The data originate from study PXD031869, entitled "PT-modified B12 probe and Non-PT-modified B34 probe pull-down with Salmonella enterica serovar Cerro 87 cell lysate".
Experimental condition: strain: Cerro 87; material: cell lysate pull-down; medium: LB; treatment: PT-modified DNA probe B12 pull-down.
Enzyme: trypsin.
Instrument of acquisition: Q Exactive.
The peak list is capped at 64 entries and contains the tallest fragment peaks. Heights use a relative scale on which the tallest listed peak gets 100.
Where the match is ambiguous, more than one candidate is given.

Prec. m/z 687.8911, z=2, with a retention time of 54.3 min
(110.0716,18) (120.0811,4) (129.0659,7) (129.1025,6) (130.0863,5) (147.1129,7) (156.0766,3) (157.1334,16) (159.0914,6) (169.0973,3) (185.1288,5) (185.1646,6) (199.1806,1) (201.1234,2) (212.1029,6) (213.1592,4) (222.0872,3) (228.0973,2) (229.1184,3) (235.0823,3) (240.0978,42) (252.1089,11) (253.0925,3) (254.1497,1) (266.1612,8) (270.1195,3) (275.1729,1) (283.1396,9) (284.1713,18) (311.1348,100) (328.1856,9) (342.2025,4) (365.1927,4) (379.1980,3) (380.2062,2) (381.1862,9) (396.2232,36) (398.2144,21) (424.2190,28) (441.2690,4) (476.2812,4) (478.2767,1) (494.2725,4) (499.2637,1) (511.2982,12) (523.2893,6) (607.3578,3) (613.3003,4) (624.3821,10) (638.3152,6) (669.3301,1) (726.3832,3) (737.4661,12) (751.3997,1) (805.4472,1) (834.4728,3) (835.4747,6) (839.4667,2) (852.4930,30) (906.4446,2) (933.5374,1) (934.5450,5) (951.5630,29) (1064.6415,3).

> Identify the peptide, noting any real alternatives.
(-17.03)-QQAIVDLLINHK (confident)

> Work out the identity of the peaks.
| m/z | ion |
|---|---|
| 311.1348 | b3 |
| 240.0978 | b2 |
| 396.2232 | a4 |
| 852.4930 | y7 |
| 951.5630 | y8 |
| 424.2190 | b4 |
| 398.2144 | y3 |
| 284.1713 | y2 |
| 110.0716 | H immonium |
| 157.1334 | int(AI-CO) |
| 737.4661 | y6 |
| 511.2982 | y4 |
| 252.1089 | int(NH) |
| 624.3821 | y5 |
| 381.1862 | y3-NH3 |
| 328.1856 | int(IVD) |
| 283.1396 | a3 |
| 266.1612 | y2-H2O |
| 147.1129 | y1 |
| 185.1646 | int(IV-CO) |
| 638.3152 | b6 |
| 129.1025 | y1-H2O |
| 212.1029 | a2 |
| 835.4747 | y7-NH3 |
| 523.2893 | b5 |
| 185.1288 | int(AI) |
| 130.0863 | y1-NH3 |
| 441.2690 | int(IVDL) |
| 494.2725 | y4-NH3 |
| 342.2025 | int(DLL) |
| 476.2812 | y8^2+ |
| 213.1592 | int(IV) |
| 365.1927 | int(INH) |
| 229.1184 | int(DL) |
| 222.0872 | b2-H2O |
| 607.3578 | y5-NH3 |
| 1064.6415 | y9 |
| 380.2062 | y3-H2O |
| 201.1234 | int(DL-CO) |
| 751.3997 | b7 |
| 478.2767 | int(LINH) |

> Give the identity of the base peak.
The signal at m/z 311.1348 corresponds to b3, namely the first 3 residues (QQA), charge 1+.

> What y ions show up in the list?
y1, y2, y3, y4, y5, y6, y7, y8 and y9.

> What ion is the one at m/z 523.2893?
It is b5 at m/z 523.2893: the first 5 residues (QQAIV), charge 1+.

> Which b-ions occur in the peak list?
b2, b3, b4, b5, b6 and b7.